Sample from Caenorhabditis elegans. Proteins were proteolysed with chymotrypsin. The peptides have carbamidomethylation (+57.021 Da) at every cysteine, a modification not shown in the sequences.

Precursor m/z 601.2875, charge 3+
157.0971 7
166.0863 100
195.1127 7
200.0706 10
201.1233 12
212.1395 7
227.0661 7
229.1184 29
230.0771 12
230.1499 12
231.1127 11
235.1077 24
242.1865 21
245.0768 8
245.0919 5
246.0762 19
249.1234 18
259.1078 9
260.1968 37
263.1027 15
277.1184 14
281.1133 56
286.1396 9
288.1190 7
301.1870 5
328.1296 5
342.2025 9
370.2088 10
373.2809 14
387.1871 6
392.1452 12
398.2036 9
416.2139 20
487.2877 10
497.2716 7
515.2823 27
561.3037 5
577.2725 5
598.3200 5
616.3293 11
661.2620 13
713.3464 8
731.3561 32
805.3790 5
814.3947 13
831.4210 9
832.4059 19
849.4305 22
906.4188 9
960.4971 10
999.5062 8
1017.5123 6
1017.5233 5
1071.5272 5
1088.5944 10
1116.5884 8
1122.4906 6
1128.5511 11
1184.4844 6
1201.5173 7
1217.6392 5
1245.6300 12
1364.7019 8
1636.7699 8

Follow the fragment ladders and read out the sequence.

From precursor m/z 601.2875 and charge 3+, the neutral mass comes to 1800.841 Da.

b ions read from the N-terminal end; the starting point is a proton (1.007):
b2 230.1499: +229.1426 = a gap that fits K + T (order open)
b3 301.1870: +71.0371 = A
b4 416.2139: +115.0269 = D
b5 515.2823: +99.0684 = V
b6 616.3293: +101.0470 = T
b7 731.3561: +115.0268 = D
b8 832.4059: +101.0498 = T
b9 960.4971: +128.0912 = K
b10 1017.5233: +57.0262 = G
b11 1116.5884: +99.0651 = V
b12 1245.6300: +129.0416 = E
b ion 1636.7699: +391.1399 = a gap that this step does not resolve
The whole peptide (MH+ - H2O) lies 147.07 above the last b ion, matching F

Combined: [gap 229.1426]ADVTDTKGVE[gap 391.1399]F. These steps give only the mass of each gap.

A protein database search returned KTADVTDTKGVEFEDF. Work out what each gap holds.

Gap 229.1426 -> KT (229.143)
Gap 391.1399 -> FED (391.138)
Total: 1800.842 Da calculated, 1800.841 Da from the precursor.

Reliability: almost certain, 99%
Assignments: 166.0863 [y1], 281.1133 [y2], 230.1499 [b2], 301.1870 [b3], 416.2139 [b4], 515.2823 [b5], 616.3293 [b6], 731.3561 [b7], 832.4059 [b8], 960.4971 [b9], 1017.5233 [b10], 1116.5884 [b11], 1245.6300 [b12], 1636.7699 [b15], 263.1027 [y2-H2O], 392.1452 [y3-H2O], 212.1395 [b2-H2O], 398.2036 [b4-H2O], 497.2716 [b5-H2O], 598.3200 [b6-H2O], 713.3464 [b7-H2O], 814.3947 [b8-H2O], 999.5062 [b10-H2O], 487.2877 [a5], 1088.5944 [a11], 1217.6392 [a12], 157.0971 [int. GV], 201.1233 [int. VT], 227.0661 [int. ED-H2O], 229.1184 [int. VE], 245.0768 [int. ED], 249.1234 [int. EF-CO], 259.1078 [int. EF-H2O], 277.1184 [int. EF], 286.1396 [int. ADV], 288.1190 [int. TAD], 387.1871 [int. TADV]